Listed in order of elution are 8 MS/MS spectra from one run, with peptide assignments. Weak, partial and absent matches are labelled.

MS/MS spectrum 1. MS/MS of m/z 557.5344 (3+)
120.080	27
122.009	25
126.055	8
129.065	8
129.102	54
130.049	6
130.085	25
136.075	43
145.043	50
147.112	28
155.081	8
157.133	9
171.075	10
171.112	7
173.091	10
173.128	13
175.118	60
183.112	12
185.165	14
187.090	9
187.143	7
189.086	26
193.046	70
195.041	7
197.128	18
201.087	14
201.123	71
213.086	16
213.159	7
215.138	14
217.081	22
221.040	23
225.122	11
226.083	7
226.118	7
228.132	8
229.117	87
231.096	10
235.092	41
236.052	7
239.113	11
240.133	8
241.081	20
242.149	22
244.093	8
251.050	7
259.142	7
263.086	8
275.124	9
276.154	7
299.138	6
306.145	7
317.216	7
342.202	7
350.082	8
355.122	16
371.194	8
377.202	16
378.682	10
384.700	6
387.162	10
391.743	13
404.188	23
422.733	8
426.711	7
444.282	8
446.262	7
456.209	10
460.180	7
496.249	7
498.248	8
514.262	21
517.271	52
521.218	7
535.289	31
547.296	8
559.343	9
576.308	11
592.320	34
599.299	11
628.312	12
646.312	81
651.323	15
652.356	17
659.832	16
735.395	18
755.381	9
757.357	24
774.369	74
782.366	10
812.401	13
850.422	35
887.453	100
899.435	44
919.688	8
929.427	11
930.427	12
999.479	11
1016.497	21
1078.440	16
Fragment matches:
120.080,F immonium
122.009,a1
129.102,y1-H2O
130.085,y1-NH3
147.112,y1
193.046,a2
221.040,b2
276.154,y2
350.082,b3
377.202,y3
456.209,y7-H2O++
496.249,y4-H2O
514.262,y4
651.323,y5
782.366,y6
929.427,y7
930.427,y7 M+1
1078.440,y8
Rank 1: C[+45.9877]AEENC[+45.9877]FMHHTEK (fairly confident)
Another precursor seems to contribute: VELQELNDR [z=2] - y1 175.118, b2 229.117, b3 342.202, y3 404.188, y4 517.271, b5 599.299, y5 646.312, y6 774.369, y7 887.453, y8 1016.497

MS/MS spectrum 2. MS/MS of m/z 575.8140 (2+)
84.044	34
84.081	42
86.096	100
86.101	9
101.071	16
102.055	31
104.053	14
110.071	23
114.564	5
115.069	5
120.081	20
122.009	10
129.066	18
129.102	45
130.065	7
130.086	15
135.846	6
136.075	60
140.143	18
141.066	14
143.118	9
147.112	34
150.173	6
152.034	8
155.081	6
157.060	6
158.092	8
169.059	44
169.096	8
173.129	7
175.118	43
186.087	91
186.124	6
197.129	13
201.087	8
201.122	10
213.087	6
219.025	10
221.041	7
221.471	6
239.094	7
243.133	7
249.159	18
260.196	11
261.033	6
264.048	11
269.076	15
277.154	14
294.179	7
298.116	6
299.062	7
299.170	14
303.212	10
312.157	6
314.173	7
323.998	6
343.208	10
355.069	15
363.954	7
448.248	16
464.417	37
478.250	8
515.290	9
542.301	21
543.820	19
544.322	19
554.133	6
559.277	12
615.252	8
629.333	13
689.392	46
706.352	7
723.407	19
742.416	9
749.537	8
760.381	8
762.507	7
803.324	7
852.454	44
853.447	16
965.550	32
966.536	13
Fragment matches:
84.044,Q-NH3 immonium
86.096,L/I immonium
101.071,Q immonium
136.075,Y immonium
158.092,a2
169.059,b2-NH3
175.118,y1
186.087,b2
299.170,b3
343.208,y3-H2O
448.248,y4
559.277,y5-NH3
689.392,y6
852.454,y7
Rank 1: GQLYLQSSVR (confident)
Modified residues: none; Order taken from the database: G1-Q2, L5-Q6, S7-V9

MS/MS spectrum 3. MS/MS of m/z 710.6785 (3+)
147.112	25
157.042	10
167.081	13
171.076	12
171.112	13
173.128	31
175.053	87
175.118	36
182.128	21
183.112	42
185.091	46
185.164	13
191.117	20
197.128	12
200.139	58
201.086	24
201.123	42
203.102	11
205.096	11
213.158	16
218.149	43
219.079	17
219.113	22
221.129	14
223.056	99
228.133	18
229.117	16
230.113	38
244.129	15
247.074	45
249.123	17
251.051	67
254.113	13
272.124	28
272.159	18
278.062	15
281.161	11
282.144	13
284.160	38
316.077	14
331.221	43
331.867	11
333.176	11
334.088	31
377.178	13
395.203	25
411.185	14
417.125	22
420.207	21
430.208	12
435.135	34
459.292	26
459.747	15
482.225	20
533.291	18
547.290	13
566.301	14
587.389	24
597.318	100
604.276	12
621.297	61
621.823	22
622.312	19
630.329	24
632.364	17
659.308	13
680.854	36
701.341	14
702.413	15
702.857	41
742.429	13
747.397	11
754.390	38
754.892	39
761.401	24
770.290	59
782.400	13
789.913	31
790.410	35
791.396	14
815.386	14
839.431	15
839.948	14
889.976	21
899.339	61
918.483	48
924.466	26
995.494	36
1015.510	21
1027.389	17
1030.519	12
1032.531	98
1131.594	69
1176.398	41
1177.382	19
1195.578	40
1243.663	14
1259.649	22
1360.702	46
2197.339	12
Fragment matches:
147.112,y1
200.139,y2-H2O
201.123,y2-NH3
218.149,y2
223.056,a2
251.051,b2
272.159,int TVA
334.088,b3-H2O
377.178,int FTQ
435.135,b4-H2O
459.292,y5
459.747,y9++
566.301,y11++
587.389,y6
621.823,y12-NH3++
630.329,y12++
680.854,y13++
702.413,y7
754.390,y14++
754.892,y14++ M+1
789.913,y15++
790.410,y15++ M+1
839.431,y16++
889.976,y17++
918.483,y9
1015.510,y10-NH3
1032.531,y10
1131.594,y11
1259.649,y12
1360.702,y13
Rank 1: TC[+45.9877]TTVAFTQVNSEDKGALAK (fairly confident)

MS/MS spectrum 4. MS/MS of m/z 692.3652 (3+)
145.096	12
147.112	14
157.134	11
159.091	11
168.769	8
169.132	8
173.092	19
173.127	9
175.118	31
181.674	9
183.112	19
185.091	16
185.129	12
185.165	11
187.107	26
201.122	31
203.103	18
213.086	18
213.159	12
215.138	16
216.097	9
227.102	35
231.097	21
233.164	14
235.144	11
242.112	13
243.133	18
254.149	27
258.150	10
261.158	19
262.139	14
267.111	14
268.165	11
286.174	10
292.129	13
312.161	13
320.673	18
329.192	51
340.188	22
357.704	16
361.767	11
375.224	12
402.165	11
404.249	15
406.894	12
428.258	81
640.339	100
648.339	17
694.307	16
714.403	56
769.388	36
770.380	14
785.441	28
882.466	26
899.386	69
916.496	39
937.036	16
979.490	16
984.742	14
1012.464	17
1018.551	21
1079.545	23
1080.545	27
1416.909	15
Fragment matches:
175.118,y1
216.097,int TGG
233.164,a2
254.149,int VPG
261.158,b2
312.161,y3-NH3
320.673,y6++
329.192,y3
340.188,int IEP
428.258,y4
640.339,y6
769.388,y7
882.466,y8
1080.545,b10
Rank 1: FLEAQYLTGGLIEPDVPGR (fairly confident)
Modified residues: none; Order taken from the database: F1-L2, E3-G10, P14-D15, P17-G18

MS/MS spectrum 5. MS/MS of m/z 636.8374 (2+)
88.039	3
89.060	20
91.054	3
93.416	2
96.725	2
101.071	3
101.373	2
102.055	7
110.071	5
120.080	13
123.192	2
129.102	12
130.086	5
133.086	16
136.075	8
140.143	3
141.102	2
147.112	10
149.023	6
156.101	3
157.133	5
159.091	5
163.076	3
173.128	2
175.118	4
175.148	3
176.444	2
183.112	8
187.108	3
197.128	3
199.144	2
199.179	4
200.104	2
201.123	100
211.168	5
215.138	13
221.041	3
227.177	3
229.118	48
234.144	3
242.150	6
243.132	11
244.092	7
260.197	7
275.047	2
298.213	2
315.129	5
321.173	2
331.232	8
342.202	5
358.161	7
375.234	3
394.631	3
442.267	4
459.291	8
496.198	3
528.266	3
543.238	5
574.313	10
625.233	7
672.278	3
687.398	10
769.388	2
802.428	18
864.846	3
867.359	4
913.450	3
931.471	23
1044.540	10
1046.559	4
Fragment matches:
88.039,a1
101.071,Q immonium
102.055,E immonium
129.102,y1-H2O
130.086,y1-NH3
147.112,y1
199.179,int LL-CO
200.104,int QA
201.123,a2
215.138,int LE-CO
227.177,int LL
229.118,b2
243.132,int LE
244.092,int DQ
260.197,y2
315.129,int DQA
331.232,y3
342.202,b3
358.161,int LED
442.267,y4-NH3
459.291,y4
574.313,y5
687.398,y6
802.428,y7
913.450,y8-H2O
931.471,y8
Rank 1: DLLEDLDQALK (confident)
Modified residues: none; Order taken from the database: D1-L2

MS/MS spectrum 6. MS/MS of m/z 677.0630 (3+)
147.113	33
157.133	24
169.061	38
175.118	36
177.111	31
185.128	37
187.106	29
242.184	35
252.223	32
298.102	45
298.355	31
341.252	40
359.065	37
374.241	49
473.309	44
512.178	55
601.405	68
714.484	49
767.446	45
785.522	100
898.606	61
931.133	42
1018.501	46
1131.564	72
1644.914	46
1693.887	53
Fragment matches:
147.113,y1
157.133,int AL-CO
169.061,b2-H2O
185.128,int AL
242.184,int LK
298.102,b3-H2O
341.252,int IKV
374.241,y3
473.309,y4
601.405,y5
714.484,y6
785.522,y7
898.606,y8
1131.564,b11
Rank 1: EGEMTLKSALALAIKVLNK (fairly confident)
Modified residues: none; Order taken from the database: E1-A11, L17-N18

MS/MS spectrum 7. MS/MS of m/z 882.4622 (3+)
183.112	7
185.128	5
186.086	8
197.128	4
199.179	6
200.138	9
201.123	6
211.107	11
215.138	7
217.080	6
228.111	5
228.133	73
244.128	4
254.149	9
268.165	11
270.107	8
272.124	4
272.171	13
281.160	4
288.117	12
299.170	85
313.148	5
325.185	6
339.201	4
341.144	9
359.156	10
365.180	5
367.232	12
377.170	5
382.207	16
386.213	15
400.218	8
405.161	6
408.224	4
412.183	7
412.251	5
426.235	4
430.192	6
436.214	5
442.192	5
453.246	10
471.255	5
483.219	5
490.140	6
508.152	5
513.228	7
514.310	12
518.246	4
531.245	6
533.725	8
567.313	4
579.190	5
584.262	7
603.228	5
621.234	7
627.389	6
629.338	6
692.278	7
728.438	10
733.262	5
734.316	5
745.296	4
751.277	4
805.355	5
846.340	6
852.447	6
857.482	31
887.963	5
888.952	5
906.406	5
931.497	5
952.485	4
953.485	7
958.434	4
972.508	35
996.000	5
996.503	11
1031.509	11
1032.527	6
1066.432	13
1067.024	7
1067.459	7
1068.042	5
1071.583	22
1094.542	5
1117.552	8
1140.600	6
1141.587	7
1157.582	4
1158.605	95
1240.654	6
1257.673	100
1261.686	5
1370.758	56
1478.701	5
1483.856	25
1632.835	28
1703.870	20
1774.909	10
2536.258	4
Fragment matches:
185.128,int AL
186.086,int NA
197.128,int LT-H2O
200.138,a2
211.107,b2-NH3
215.138,int LT
217.080,int SE
228.133,b2
244.128,int TAA
270.107,int ASE-H2O
272.124,int EAA
272.171,y2
281.160,b3-H2O
288.117,int ASE
299.170,b3
359.156,int AASE
386.213,y3
400.218,int NALT
405.161,int AAC[+45.9877]L
412.251,b4
514.310,y4
567.313,b6-NH3
627.389,y5
629.338,y11++
728.438,y6
852.447,y15++
857.482,y7
887.963,y16++
952.485,y17++
972.508,y8
996.000,y18++
996.503,b11-NH3
1031.509,y19++
1067.024,y20++
1071.583,y9
1117.552,y21++
1140.600,y10-H2O
1141.587,y10-NH3
1158.605,y10
1240.654,y11-NH3
1257.673,y11
1370.758,y12
1483.856,y13
1632.835,y14
1703.870,y15
1774.909,y16
Rank 1: INALTAASEAAC[+45.9877]LIVSVDETIKNPR (fairly confident)

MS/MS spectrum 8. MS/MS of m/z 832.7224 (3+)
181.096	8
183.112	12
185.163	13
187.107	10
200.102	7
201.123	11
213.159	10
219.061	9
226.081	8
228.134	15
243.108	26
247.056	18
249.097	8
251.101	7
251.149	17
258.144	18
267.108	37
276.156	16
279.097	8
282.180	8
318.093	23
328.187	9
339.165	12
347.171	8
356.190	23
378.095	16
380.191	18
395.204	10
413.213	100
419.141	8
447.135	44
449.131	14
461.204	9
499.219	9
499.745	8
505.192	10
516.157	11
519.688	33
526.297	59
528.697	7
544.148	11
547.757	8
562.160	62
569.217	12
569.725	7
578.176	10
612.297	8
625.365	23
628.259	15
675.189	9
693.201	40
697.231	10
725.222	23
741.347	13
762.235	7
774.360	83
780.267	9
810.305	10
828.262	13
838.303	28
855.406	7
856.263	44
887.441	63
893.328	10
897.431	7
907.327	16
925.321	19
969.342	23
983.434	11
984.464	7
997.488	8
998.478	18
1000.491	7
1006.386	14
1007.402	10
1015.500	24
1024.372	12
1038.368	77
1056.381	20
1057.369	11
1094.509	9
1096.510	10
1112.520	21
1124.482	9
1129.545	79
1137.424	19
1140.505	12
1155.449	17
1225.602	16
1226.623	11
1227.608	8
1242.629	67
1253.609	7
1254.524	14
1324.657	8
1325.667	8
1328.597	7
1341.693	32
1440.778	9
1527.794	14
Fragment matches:
183.112,int LS-H2O
185.163,int VL-CO
187.107,int SV
201.123,int LS
213.159,int VL
219.061,int PC[+45.9877]-CO
228.134,int LN
243.108,int NQ
247.056,int PC[+45.9877]
249.097,int HE-H2O
251.101,int DY-CO
251.149,int LH
258.144,y2-H2O
267.108,int HE
276.156,y2
279.097,int DY
318.093,int PC[+45.9877]A
356.190,int LNQ
378.095,b3
380.191,int LHE
395.204,y3-H2O
413.213,y3
447.135,int PC[+45.9877]AE
449.131,b4
499.745,y8-NH3++
505.192,int NQLC[+45.9877]
526.297,y4
562.160,int PC[+45.9877]AED
578.176,b5
625.365,y5
675.189,b6-H2O
693.201,b6
725.222,int PC[+45.9877]AEDY
774.360,y6
856.263,b7
887.441,y7
969.342,b8
997.488,y8-H2O
998.478,y8-NH3
1015.500,y8
1038.368,b9-H2O
1056.381,b9
1112.520,y9-NH3
1129.545,y9
1155.449,b10
1225.602,y10-NH3
1242.629,y10
1254.524,b11
1324.657,y11-NH3
1325.667,y11-NH3 M+1
1341.693,y11
1440.778,y12
1527.794,y13
Rank 1: MPC[+45.9877]AEDYLSVVLNQLC[+45.9877]VLHEK (leaning); else PMC[+45.9877]AEDYLSVVLNQLC[+45.9877]VLHEK (doubtful)
The order of two neighbouring residues is in doubt.

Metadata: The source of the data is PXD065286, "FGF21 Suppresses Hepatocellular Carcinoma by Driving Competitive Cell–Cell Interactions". Sample: Canis lupus familiaris. Sample details: strain: MDCK; material: cells; genotype: FLAG-tagged ASK1 stable expression with tetracycline-inducible Scrib shRNA; extract: biotin switch, anti-FLAG immunoprecipitation of ASK1, trypsin digest. Peptides were generated by digestion with trypsin. MS used: Q Exactive.